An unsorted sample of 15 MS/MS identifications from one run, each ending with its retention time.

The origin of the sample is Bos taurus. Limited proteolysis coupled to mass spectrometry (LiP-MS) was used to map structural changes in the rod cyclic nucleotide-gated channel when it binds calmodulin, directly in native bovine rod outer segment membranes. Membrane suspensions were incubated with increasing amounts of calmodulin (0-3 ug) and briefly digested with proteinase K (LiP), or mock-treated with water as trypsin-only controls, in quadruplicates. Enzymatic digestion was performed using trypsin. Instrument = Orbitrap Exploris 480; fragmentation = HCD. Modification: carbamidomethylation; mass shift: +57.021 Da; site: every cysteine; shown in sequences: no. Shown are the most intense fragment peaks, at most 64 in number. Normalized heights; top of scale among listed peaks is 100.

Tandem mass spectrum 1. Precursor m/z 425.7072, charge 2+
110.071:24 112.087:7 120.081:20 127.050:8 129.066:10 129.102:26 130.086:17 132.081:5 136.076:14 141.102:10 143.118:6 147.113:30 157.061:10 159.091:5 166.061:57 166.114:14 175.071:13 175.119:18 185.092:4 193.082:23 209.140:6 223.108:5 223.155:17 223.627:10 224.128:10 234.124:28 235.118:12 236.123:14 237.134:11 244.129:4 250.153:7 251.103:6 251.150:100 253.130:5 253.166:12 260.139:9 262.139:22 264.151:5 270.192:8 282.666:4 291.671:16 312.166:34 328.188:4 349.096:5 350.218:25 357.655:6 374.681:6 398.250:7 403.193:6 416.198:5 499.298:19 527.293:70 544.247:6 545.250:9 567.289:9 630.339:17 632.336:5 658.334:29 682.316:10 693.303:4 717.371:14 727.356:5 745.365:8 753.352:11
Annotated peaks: y2+ at 193.082, b2+ at 270.192, b3+ at 398.250, b4+ at 527.293, b4++ at 264.151, b5+ at 658.334, b6+ at 745.365, y2-H2O+ at 175.071, b2-NH3+ at 253.166, b6-H2O+ at 727.356, a4+ at 499.298, a5+ at 630.339, a6+ at 717.371, Imm-R-NH3 at 112.087
Leading candidate: LRQEMSS
Confidence: high
Retention time: 16.5 min

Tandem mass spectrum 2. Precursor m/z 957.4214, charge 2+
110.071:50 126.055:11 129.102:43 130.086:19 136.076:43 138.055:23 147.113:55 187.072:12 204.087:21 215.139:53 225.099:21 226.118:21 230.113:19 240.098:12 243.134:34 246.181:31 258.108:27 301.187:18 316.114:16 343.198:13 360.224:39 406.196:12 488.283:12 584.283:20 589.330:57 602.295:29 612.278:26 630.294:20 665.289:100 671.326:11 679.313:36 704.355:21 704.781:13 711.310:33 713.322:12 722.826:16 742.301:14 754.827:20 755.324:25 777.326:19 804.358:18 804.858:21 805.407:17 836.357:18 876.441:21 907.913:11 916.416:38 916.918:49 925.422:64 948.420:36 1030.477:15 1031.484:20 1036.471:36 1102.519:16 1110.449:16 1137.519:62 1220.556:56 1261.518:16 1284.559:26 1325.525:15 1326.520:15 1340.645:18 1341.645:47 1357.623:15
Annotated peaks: y1+ at 147.113, y2+ at 246.181, y3+ at 360.224, y4+ at 488.283, y5+ at 589.330, y6+ at 704.355, y7+ at 805.407, y8+ at 876.441, y9+ at 1036.471, y10+ at 1137.519, y11+ at 1284.559, y12++ at 711.310, y13++ at 754.827, y14++ at 836.357, b2+ at 243.134, b3+ at 406.196, b5+ at 630.294, b6+ at 777.326, y1-H2O+ at 129.102, y1-NH3+ at 130.086, y3-NH3+ at 343.198, y11-CH4SO+ at 1220.556, y12-CH4SO+ at 1357.623, y12-CH4SO++ at 679.313, y13-CH4SO++ at 722.826, y14-CH4SO++ at 804.358, b5-H2O+ at 612.278, b6-CH4SO+ at 713.322, b11-CH4SO+ at 1261.518, b12-H2O++ at 704.781, a2+ at 215.139, a5+ at 602.295, parent-CH4SO++ at 925.422, parent-H2O++ at 948.420, internal SH at 225.099, internal TQ at 230.113, Imm-H at 110.071, Imm-Y at 136.076, y13++ isotope at 755.324, y14-CH4SO++ isotope at 804.858
Leading candidate: EIYSHM(ox)TCATDTQNVK
Confidence: very high
Retention time: 32.3 min

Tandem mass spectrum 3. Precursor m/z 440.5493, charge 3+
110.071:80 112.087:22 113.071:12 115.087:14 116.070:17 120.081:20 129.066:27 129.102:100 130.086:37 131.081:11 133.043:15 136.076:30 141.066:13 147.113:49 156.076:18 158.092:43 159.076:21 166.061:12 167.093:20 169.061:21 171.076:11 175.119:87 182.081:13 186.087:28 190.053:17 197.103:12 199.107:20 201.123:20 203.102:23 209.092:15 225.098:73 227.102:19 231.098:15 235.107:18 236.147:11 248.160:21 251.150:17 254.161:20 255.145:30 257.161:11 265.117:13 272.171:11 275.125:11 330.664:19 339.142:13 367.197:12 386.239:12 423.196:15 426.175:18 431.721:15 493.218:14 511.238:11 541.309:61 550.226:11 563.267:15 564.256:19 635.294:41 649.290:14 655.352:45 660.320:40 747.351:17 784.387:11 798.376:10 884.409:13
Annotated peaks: y1+ at 147.113, y2+ at 248.160, y5+ at 563.267, y7+ at 747.351, y8+ at 884.409, y9++ at 511.238, b2+ at 186.087, b6+ at 660.320, b6++ at 330.664, y1-H2O+ at 129.102, y1-NH3+ at 130.086, y2-NH3++ at 116.070, b2-NH3+ at 169.061, a2+ at 158.092, Imm-H at 110.071
Leading candidate: GQLHHSPGEETK
Confidence: very high
Retention time: 11.4 min

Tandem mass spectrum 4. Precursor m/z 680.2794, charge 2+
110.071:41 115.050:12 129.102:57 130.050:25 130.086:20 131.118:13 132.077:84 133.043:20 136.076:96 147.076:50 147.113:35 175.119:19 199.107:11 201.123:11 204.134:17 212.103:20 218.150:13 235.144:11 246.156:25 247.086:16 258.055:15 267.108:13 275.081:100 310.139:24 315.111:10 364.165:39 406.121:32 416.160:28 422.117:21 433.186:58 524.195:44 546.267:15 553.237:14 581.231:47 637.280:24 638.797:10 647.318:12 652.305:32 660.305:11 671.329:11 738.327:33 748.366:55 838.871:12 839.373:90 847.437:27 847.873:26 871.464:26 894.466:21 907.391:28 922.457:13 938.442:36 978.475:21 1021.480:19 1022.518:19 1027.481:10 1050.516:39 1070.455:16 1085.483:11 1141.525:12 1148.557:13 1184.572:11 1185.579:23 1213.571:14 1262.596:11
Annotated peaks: y1+ at 147.113, y2+ at 204.134, y3+ at 364.165, y4+ at 524.195, y5+ at 637.280, y6+ at 738.327, y7+ at 839.373, y8+ at 938.442, y9+ at 1085.483, b2+ at 275.081, b3+ at 422.117, y1-H2O+ at 129.102, y1-NH3+ at 130.086, y9-CH4SO+ at 1021.480, b2-NH3+ at 258.055, a2+ at 247.086, Imm-C(cam) at 133.043
Leading candidate: NCM(ox)VTTLCCGK
Confidence: very high
Retention time: 46.3 min

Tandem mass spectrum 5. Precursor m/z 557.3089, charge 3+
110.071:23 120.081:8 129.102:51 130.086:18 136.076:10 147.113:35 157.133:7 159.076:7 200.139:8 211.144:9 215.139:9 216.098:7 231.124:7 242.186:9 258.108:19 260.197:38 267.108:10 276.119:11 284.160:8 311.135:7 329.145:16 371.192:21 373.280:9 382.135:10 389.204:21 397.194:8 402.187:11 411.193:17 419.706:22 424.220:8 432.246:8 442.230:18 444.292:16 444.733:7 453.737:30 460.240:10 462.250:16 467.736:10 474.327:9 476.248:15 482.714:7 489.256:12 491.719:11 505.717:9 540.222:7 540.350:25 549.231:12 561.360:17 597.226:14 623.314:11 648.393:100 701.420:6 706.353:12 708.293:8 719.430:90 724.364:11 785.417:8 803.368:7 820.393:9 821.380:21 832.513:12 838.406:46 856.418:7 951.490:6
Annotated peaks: y1+ at 147.113, y2+ at 260.197, y3+ at 373.280, y4+ at 474.327, y5+ at 561.360, y6+ at 648.393, y7+ at 719.430, y8+ at 832.513, b2+ at 242.186, b5+ at 623.314, b6+ at 724.364, b7+ at 838.406, b7++ at 419.706, b8+ at 951.490, b8++ at 476.248, y1-H2O+ at 129.102, y1-NH3+ at 130.086, y7-H2O+ at 701.420, b6-H2O+ at 706.353, b7-H2O+ at 820.393, b7-NH3+ at 821.380, b7-NH3++ at 411.193, b8-NH3++ at 467.736, internal AS at 159.076, internal TI at 215.139, internal TN at 216.098, internal SST-H2O at 258.108, internal HE at 267.108, internal SST at 276.119, internal HED at 382.135, internal SSTI at 389.204, Imm-H at 110.071
Leading candidate: IKHEDTNLASSTIIK
Confidence: very high
Retention time: 48.9 min

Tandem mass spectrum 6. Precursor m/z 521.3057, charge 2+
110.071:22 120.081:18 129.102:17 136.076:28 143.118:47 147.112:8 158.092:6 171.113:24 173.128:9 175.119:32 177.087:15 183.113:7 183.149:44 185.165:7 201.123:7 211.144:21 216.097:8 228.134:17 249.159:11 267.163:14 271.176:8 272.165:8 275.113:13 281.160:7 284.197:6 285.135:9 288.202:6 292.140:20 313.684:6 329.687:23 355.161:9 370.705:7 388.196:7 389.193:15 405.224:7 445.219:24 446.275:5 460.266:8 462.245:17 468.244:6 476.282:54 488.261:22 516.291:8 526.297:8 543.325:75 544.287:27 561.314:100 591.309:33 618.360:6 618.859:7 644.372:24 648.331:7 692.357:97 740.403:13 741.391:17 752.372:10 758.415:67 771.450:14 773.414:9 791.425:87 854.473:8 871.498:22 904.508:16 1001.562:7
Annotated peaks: y1+ at 175.119, y2+ at 288.202, y4+ at 446.275, y5+ at 543.325, y5++ at 272.165, y6+ at 644.372, y7+ at 758.415, y8+ at 871.498, b2+ at 171.113, b3+ at 284.197, y1-NH3+ at 158.092, y2-NH3+ at 271.176, y5-NH3+ at 526.297, y6-H2O++ at 313.684, y7-H2O+ at 740.403, y7-NH3+ at 741.391, y7-H2O++ at 370.705, y8-NH3+ at 854.473, a2+ at 143.118
Leading candidate: GLLNTPASLR
Confidence: very high
Retention time: 71.6 min

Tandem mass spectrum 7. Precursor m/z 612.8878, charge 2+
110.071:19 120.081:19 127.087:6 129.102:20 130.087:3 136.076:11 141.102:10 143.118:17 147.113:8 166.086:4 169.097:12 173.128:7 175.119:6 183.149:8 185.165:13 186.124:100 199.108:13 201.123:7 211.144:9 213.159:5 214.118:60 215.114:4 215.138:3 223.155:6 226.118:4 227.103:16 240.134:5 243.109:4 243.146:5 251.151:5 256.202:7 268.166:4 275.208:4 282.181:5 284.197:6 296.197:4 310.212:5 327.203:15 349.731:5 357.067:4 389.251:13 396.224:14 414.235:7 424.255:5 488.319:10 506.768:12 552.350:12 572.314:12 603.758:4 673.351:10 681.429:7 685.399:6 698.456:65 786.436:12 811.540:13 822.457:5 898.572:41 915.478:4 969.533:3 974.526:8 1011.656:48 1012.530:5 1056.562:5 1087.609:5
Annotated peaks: y1+ at 147.113, y2+ at 275.208, y3+ at 389.251, y4+ at 488.319, y6+ at 698.456, y6++ at 349.731, y7+ at 811.540, y8+ at 898.572, y9+ at 1011.656, b2+ at 214.118, b3+ at 327.203, b4+ at 414.235, y1-H2O+ at 129.102, y1-NH3+ at 130.087, y6-NH3+ at 681.429, b4-H2O+ at 396.224, a2+ at 186.124, internal LS-CO at 173.128, internal LP-CO at 183.149, internal VL-CO at 185.165, internal LS at 201.123, internal LP at 211.144, internal VL at 213.159, internal NK at 243.146, internal PIV at 310.212, internal PIVN at 424.255, internal PIVNK at 552.350
Leading candidate: NVLSLPIVNKK
Confidence: very high
Retention time: 76.8 min

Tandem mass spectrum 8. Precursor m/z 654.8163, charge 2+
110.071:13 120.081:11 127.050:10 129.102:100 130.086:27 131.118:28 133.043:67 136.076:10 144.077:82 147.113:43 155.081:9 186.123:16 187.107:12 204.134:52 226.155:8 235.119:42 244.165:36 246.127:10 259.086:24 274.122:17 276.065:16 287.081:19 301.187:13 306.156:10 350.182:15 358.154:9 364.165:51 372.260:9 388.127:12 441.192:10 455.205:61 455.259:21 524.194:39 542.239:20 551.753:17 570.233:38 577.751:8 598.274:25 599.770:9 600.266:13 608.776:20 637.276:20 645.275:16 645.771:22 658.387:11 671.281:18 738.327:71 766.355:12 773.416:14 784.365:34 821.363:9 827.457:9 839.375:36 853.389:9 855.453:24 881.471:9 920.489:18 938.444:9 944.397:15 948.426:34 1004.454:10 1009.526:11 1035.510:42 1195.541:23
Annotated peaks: y1+ at 147.113, y2+ at 244.165, y3+ at 372.260, y6+ at 658.387, y7+ at 773.416, y8+ at 920.489, y9+ at 1035.510, y10+ at 1195.541, y10++ at 598.274, b2+ at 274.122, y1-H2O+ at 129.102, y1-NH3+ at 130.086, y2-H2O+ at 226.155, a2+ at 246.127, Imm-F at 120.081, Imm-C(cam) at 133.043
Leading candidate: ICDFDNATKPK
Confidence: very high
Retention time: 34.6 min

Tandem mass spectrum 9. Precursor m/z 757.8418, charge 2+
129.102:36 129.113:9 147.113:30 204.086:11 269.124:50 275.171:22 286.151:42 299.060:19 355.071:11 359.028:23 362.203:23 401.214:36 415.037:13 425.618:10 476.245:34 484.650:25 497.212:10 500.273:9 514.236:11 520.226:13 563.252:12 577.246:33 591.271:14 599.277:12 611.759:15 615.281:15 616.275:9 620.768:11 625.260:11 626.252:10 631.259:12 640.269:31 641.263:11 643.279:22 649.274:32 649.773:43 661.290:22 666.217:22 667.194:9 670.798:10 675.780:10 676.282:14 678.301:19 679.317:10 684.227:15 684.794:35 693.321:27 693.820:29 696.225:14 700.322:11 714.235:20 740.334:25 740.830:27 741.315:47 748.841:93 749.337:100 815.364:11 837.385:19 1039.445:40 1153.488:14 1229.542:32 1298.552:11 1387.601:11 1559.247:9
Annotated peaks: y1+ at 147.113, y3+ at 275.171, y4+ at 362.203, y5+ at 476.245, y6+ at 591.271, y7+ at 678.301, y8+ at 815.364, y12+ at 1229.542, y13++ at 693.321, b2+ at 286.151, b5+ at 599.277, b6+ at 700.322, b7+ at 837.385, b9+ at 1039.445, b9++ at 520.226, b10+ at 1153.488, b10++ at 577.246, b11++ at 620.768, b12++ at 649.274, b13++ at 684.794, y1-H2O+ at 129.102, b2-NH3+ at 269.124, b11-H2O++ at 611.759, b12-H2O++ at 640.269, b13-H2O++ at 675.780, b13-NH3++ at 676.282, parent-H2O++ at 748.841, parent-NH3++ at 749.337, Imm-R at 129.113, b12++ isotope at 649.773, y13++ isotope at 693.820
Leading candidate: ERPSETHSDNSGAK
Confidence: very high
Retention time: 7.5 min

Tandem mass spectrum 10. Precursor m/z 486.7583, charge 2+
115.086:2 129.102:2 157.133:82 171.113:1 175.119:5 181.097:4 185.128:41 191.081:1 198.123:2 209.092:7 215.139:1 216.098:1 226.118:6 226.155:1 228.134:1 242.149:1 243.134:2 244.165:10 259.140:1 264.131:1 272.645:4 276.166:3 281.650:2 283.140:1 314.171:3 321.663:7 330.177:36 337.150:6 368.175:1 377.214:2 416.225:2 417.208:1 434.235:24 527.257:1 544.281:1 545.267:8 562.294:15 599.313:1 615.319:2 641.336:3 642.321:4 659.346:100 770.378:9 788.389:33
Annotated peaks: y1+ at 175.119, y2+ at 276.166, y3+ at 377.214, y4+ at 434.235, y5+ at 562.294, y5++ at 281.650, y6+ at 659.346, y6++ at 330.177, y7+ at 788.389, b2+ at 185.128, b3+ at 314.171, y2-NH3+ at 259.140, y4-H2O+ at 416.225, y4-NH3+ at 417.208, y5-H2O+ at 544.281, y5-NH3+ at 545.267, y5-H2O++ at 272.645, y6-H2O+ at 641.336, y6-NH3+ at 642.321, y6-NH3++ at 321.663, y7-H2O+ at 770.378, a2+ at 157.133, internal PQ-CO at 198.123, internal IE-CO at 215.139, internal PQ at 226.118, internal IE at 243.134, internal PQG at 283.140
Leading candidate: AIEPQGTTR
Confidence: very high
Retention time: 22.1 min

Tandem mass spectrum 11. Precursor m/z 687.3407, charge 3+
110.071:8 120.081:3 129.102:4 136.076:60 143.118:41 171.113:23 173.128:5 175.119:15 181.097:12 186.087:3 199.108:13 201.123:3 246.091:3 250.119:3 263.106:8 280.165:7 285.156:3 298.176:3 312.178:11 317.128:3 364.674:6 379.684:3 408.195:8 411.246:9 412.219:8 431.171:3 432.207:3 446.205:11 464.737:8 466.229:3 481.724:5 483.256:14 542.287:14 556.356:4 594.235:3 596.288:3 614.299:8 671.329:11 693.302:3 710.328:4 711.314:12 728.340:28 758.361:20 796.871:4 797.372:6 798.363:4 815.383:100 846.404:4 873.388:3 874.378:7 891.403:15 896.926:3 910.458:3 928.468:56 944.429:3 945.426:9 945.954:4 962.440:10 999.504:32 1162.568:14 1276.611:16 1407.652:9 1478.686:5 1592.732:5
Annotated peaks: y1+ at 175.119, y2+ at 312.178, y3+ at 411.246, y4+ at 542.287, y5+ at 671.329, y6+ at 758.361, y6++ at 379.684, y7+ at 815.383, y7++ at 408.195, y8+ at 928.468, y8++ at 464.737, y9+ at 999.504, y10+ at 1162.568, y11+ at 1276.611, y12+ at 1407.652, y13+ at 1478.686, y14+ at 1592.732, y14++ at 796.871, y15++ at 846.404, y16++ at 896.926, b2+ at 171.113, y7-H2O+ at 797.372, y7-NH3+ at 798.363, y8-H2O+ at 910.458, a2+ at 143.118, internal TV-CO at 173.128, internal PT-H2O at 181.097, internal NA at 186.087, internal PT at 199.108, internal TV at 201.123, internal MN at 246.091, internal VPT-H2O at 280.165, internal VNA at 285.156, internal VPT at 298.176, internal NAM at 317.128, internal PTVN at 412.219, internal NAMN at 431.171, internal PTVNA at 483.256, internal PTVNAM at 614.299, Imm-H at 110.071, Imm-Y at 136.076
Leading candidate: AVPTVNAMNYALGSEMVHR
Confidence: very high
Retention time: 94.7 min

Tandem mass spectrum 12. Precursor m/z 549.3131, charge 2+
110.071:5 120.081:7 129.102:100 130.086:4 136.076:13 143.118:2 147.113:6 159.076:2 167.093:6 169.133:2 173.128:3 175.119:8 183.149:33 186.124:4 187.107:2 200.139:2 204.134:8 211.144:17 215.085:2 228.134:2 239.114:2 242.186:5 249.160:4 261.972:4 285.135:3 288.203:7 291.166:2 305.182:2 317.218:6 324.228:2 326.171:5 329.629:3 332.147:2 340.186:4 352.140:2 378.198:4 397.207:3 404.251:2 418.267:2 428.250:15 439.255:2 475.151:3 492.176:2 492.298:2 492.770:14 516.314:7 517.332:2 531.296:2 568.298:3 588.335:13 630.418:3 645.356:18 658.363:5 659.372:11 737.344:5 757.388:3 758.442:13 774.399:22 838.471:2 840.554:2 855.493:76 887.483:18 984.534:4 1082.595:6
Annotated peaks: y1+ at 147.113, y3+ at 291.166, y4+ at 378.198, y6+ at 588.335, y7+ at 659.372, y8+ at 774.399, y9+ at 887.483, y10+ at 984.534, y10++ at 492.770, b2+ at 211.144, b3+ at 324.228, b4+ at 439.255, y1-H2O+ at 129.102, y1-NH3+ at 130.086, a2+ at 183.149, internal PLD at 326.171, internal PLDA at 397.207
Leading candidate: LPLDAPLSGSK
Confidence: high
Retention time: 68.6 min

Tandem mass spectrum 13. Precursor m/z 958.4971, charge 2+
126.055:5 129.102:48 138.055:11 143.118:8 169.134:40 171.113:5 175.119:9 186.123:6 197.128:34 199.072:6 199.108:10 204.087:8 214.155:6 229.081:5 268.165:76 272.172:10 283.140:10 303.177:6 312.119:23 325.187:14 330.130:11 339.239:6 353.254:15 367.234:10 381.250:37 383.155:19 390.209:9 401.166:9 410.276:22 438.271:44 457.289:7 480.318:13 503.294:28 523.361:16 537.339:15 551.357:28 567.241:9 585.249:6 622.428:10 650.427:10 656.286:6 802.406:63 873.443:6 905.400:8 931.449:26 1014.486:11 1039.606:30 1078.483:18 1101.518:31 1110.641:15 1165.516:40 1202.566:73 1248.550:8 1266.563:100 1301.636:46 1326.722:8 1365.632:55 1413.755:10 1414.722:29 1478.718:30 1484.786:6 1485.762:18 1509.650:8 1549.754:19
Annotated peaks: y1+ at 175.119, y3+ at 303.177, y4+ at 390.209, y5+ at 503.294, y8+ at 802.406, y9+ at 931.449, y10+ at 1078.483, y11+ at 1165.516, y12+ at 1266.563, y13+ at 1365.632, y14+ at 1478.718, y15+ at 1549.754, y17++ at 873.443, b2+ at 171.113, b3+ at 268.165, b4+ at 367.234, b5+ at 438.271, b6+ at 551.357, b7+ at 650.427, y10-CH4SO+ at 1014.486, y11-CH4SO+ at 1101.518, y12-CH4SO+ at 1202.566, y12-H2O+ at 1248.550, y13-CH4SO+ at 1301.636, y14-CH4SO+ at 1414.722, y15-CH4SO+ at 1485.762, a2+ at 143.118, a4+ at 339.239, a5+ at 410.276, a6+ at 523.361, a7+ at 622.428, internal PV-CO at 169.134, internal PV at 197.128, internal LPVA at 381.250, internal PVALV at 480.318
Leading candidate: GLPVALVTSM(ox)EPSDLSGAR
Confidence: very high
Retention time: 96.3 min

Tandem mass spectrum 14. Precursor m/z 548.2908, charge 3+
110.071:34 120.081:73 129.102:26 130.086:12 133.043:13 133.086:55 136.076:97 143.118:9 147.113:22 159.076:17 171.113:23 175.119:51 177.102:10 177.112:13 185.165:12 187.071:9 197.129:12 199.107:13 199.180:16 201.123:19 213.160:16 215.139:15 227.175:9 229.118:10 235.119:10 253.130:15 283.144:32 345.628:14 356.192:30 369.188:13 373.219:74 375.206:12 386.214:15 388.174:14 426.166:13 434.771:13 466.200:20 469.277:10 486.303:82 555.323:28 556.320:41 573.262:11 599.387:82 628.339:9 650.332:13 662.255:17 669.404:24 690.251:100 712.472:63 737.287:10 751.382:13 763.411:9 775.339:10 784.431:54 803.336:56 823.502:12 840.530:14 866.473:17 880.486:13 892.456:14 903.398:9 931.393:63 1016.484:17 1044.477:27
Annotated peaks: y1+ at 175.119, y3+ at 373.219, y4+ at 486.303, y5+ at 599.387, y6+ at 712.472, y7+ at 840.530, b5+ at 690.251, b5++ at 345.628, b6+ at 803.336, b7+ at 931.393, b7++ at 466.200, b8+ at 1044.477, y3-NH3+ at 356.192, y4-NH3+ at 469.277, y7-NH3+ at 823.502, a1+ at 133.043, a5+ at 662.255, a6+ at 775.339, a7+ at 903.398, a8+ at 1016.484, internal PT-CO at 171.113, internal PT at 199.107, internal LI-CO at 199.180, internal LI at 227.175
Leading candidate: CDREEIQLILPTR
Confidence: very high
Probable second peptide in the scan: RVVAEPVELAQEFR (3+), giving b5+ at 555.323, y6+ at 763.411, b8+ at 880.486, y7+ at 892.456
Retention time: 87.8 min

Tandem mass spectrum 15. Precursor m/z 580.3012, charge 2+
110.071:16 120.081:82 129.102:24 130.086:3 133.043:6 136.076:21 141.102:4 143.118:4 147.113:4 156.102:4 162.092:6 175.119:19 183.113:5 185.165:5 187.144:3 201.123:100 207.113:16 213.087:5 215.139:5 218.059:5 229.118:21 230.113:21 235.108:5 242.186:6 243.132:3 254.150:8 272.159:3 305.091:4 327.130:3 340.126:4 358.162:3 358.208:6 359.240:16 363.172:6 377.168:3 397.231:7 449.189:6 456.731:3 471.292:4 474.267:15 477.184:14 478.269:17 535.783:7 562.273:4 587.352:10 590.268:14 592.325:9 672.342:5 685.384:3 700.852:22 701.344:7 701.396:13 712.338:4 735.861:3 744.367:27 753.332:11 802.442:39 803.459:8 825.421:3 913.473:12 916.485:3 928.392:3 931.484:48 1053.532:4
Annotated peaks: y1+ at 175.119, y3+ at 359.240, y4+ at 474.267, y5+ at 587.352, y6+ at 701.396, y7+ at 802.442, y8+ at 931.484, b2+ at 229.118, b3+ at 358.162, y8-H2O+ at 913.473, a2+ at 201.123
Leading candidate: DIETNLDAIR
Confidence: very high
Retention time: 73.5 min